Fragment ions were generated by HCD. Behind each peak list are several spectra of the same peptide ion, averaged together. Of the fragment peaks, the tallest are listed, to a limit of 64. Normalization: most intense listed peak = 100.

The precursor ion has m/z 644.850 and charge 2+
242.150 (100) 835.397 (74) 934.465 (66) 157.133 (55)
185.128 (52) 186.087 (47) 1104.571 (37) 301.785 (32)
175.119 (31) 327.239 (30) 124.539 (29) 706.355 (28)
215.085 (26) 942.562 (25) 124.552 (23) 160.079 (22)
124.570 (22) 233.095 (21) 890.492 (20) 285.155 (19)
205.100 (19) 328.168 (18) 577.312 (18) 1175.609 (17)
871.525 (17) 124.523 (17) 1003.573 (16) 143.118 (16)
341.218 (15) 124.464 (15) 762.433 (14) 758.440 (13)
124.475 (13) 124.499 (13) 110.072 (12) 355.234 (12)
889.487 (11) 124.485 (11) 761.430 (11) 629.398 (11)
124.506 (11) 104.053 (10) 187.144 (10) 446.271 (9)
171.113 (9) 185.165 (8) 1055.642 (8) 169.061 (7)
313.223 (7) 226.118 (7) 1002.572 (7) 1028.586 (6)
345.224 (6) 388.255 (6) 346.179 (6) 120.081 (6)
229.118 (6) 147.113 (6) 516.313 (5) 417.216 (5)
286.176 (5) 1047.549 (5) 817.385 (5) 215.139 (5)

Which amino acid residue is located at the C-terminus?
R, that is, arginine.

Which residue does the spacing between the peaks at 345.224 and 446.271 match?
Here the gap is 101.047, a match for threonine (T) with its residue mass of 101.048.

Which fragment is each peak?
ion	m/z
y1 +R	175.119
y3 +GL	345.224
y4 +T	446.271
y5 +M	577.312
y6 +E	706.355
y7 +E	835.397
y8 +V	934.465
y9 +L	1047.549
y10 +G	1104.571
y11 +A	1175.609
b2 +IA	185.128
b3 +G	242.150
b4 +L	355.234
y7-H2O	817.385
a2	157.133
a4	327.239
internal GL-CO	143.118
internal GL	171.113
internal MT-CO	205.100
internal MT-H2O	215.085
internal VE	229.118
internal MT	233.095
internal AGLV	341.218
immonium M	104.053

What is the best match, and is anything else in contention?
IAGLVEEMTGLR, confident, 99%

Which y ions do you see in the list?
y1, y3, y4, y5, y6, y7, y8, y9, y10 and y11.

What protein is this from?
Anaerobic nitric oxide reductase flavorubredoxin (norV, Q46877), residues 323 to 334.

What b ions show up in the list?
b2, b3 and b4.

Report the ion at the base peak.
m/z: 242.150 | Ion: b3 | Description: the first 3 residues (IAG), charge 1+